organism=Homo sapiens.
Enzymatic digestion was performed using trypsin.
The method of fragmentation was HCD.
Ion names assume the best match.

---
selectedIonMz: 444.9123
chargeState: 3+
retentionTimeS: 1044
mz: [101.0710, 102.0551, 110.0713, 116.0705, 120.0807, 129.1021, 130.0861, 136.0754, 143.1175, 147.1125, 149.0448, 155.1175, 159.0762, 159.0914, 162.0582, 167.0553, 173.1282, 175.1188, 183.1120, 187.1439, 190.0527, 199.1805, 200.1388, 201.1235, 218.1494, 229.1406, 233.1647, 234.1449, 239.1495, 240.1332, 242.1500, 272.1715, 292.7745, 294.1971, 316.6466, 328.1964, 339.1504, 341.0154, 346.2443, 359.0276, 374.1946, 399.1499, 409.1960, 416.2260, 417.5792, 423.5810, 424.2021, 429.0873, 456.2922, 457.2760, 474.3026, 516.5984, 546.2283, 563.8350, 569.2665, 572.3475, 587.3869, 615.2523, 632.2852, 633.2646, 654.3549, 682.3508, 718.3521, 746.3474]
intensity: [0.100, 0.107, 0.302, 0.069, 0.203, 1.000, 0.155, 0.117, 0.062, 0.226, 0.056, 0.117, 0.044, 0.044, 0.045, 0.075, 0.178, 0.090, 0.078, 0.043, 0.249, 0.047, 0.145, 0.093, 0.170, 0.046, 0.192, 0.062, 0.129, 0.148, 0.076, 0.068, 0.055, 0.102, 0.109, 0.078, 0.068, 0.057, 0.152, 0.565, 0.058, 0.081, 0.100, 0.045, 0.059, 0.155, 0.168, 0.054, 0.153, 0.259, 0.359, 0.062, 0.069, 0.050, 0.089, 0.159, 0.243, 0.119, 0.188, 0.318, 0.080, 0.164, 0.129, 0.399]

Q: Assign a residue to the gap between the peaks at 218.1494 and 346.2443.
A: The peaks are 128.0949 apart, matching lysine (K) with residue mass 128.0950.

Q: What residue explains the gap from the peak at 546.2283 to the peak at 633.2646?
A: Difference 87.0363, in line with serine (S) (residue mass 87.0320).

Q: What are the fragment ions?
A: 147.1125 = y1, 218.1494 = y2, 346.2443 = y3, 474.3026 = y4, 587.3869 = y5, 294.1971 = y5++, 572.3475 = y10++, 190.0527 = b1, 546.2283 = b4, 633.2646 = b5, 746.3474 = b6, 129.1021 = y1-H2O, 130.0861 = y1-NH3, 200.1388 = y2-H2O, 201.1235 = y2-NH3, 456.2922 = y4-H2O, 457.2760 = y4-NH3, 229.1406 = y4-NH3++, 563.8350 = y10-NH3++, 569.2665 = b5-CH4SO, 615.2523 = b5-H2O, 682.3508 = b6-CH4SO, 162.0582 = a1, 718.3521 = a6, 423.5810 = p-CH4SO+++, 328.1964 = int(QKA), 101.0710 = immonium Q, 102.0551 = immonium E

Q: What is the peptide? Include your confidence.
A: [Acetyl]-M[Oxidation]ERASLIQKAK (secure, 99%)

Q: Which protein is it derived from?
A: 14-3-3 protein sigma (SFN, P31947), residues 1 to 11.

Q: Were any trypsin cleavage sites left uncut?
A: Count: 2. Location: after R3 and K9.

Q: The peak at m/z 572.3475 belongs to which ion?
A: m/z 572.3475 is y10++: the last 10 residues (ERASLIQKAK), charge 2+.

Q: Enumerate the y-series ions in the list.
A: y1, y2, y3, y4, y5 and y10.